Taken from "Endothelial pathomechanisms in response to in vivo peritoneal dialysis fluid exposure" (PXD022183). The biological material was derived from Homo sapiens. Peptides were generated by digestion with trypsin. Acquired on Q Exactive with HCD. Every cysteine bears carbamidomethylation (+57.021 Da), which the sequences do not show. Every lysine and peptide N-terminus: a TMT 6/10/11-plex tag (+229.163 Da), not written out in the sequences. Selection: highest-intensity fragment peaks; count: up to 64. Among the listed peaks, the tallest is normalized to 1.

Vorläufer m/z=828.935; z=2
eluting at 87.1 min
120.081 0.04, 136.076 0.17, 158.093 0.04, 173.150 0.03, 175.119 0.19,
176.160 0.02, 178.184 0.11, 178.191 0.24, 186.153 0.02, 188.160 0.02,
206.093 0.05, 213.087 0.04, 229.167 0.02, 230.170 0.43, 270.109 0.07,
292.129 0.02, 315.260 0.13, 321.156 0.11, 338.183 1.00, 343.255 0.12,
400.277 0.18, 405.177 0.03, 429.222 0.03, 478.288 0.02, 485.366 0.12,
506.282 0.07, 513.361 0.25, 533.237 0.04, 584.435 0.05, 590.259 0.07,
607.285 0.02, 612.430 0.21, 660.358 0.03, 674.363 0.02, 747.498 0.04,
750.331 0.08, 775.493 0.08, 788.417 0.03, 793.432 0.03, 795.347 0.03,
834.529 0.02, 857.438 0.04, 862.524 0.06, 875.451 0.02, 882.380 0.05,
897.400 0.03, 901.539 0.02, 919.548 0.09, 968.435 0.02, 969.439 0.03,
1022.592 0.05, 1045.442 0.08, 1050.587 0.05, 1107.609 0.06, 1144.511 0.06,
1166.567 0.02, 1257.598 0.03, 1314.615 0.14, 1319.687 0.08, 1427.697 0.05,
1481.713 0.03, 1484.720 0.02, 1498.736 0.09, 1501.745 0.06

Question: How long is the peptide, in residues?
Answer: Its length is 13 residues.

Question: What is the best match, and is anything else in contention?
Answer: IGLVYSGMGPDYR
ID confidence: 99%

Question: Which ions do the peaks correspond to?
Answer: 175.119 -> y(1) | 338.183 -> y(2) | 607.285 -> y(5) | 795.347 -> y(7) | 882.380 -> y(8) | 1045.442 -> y(9) | 1144.511 -> y(10) | 1257.598 -> y(11) | 1314.615 -> y(12) | 343.255 -> b(1) | 400.277 -> b(2) | 513.361 -> b(3) | 612.430 -> b(4) | 775.493 -> b(5) | 862.524 -> b(6) | 919.548 -> b(7) | 1050.587 -> b(8) | 1107.609 -> b(9) | 1319.687 -> b(11) | 158.093 -> y(1)-NH3 | 321.156 -> y(2)-NH3 | 533.237 -> y(4)-NH3 | 590.259 -> y(5)-NH3 | 901.539 -> b(7)-H2O | 315.260 -> a(1) | 485.366 -> a(3) | 584.435 -> a(4) | 747.498 -> a(5) | 834.529 -> a(6) | 1022.592 -> a(8) | 213.087 -> int(PD) | 270.109 -> int(GPD) | 136.076 -> imm Y | 230.170 -> intact tag

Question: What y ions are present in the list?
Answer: y1, y2, y5, y7, y8, y9, y10, y11 and y12.

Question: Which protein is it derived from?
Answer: Proteasome subunit alpha type-2 (PSMA2, P25787), residues 72 to 84.

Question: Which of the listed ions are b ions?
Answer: b1, b2, b3, b4, b5, b6, b7, b8, b9 and b11.